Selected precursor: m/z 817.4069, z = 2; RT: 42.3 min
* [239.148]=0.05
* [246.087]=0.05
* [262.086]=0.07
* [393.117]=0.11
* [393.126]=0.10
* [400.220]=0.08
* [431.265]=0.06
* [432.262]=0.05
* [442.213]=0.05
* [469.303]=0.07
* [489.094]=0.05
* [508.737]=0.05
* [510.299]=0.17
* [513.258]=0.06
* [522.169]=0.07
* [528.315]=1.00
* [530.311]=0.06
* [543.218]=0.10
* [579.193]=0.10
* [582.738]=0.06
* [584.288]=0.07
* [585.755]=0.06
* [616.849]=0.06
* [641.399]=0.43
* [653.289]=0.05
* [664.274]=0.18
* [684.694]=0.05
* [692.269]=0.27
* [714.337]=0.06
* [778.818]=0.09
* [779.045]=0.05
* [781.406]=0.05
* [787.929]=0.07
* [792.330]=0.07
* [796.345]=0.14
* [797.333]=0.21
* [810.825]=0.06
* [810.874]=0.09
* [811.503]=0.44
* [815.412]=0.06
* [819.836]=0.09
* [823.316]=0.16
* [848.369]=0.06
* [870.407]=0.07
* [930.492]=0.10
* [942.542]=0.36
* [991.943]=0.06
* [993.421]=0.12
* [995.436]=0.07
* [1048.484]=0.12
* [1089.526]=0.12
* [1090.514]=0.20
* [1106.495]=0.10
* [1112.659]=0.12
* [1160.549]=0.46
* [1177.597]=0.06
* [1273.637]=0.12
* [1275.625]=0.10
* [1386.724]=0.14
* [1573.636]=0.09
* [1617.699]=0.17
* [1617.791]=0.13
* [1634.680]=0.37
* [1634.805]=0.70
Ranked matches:
1. M(+15.99)GGMEGIMGLLPGVQK (70%)
2. MGGM(+15.99)EGIMGLLPGVQK (30%)
The fragments leave the site open.
Precursor neutral mass: 1632.799 Da
Peak assignments under the best match: y4 431.27 | y5 528.32 | y6 641.40 | y8 811.50 | y9 942.54 | y11 1112.66 | b3 262.09 | b4 393.13 | b5 522.17 | b6 579.19 | b7 692.27 | b8 823.32 | b10 993.42 | b11 1106.50

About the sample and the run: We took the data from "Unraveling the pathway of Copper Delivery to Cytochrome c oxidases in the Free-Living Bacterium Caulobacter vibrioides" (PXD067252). Organism(s): Caulobacter vibrioides NA1000. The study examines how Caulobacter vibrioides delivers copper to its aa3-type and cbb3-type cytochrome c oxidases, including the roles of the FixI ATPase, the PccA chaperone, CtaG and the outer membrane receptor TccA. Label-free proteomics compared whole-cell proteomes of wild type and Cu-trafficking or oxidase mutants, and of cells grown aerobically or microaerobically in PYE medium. Sample details: strain: NA1000; material: whole cells. enzyme=trypsin. MS instrument: timsTOF Pro.